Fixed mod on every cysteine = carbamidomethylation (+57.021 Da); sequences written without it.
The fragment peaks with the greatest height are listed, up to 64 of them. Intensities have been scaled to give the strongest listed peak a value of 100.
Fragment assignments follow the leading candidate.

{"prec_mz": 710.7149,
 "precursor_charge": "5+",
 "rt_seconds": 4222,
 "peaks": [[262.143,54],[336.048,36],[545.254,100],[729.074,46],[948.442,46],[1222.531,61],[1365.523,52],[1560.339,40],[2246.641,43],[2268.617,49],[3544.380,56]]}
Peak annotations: 262.143 y2 | 545.254 b4
Top candidate: HPYFYGPELLFHAEEYKADFTECCPADDK
Confidence: about even
Alternatives: none close

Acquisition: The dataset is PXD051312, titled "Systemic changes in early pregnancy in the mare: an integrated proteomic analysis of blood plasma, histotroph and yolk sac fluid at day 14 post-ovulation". Derived from Equus caballus. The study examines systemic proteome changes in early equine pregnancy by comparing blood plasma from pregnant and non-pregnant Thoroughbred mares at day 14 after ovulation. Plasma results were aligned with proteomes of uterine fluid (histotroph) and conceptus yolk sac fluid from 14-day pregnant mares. Sample details: health: non-pregnant; time: day 14 post-ovulation. The protein sample was treated with trypsin for digestion. Tandem mass spectra were obtained by HCD.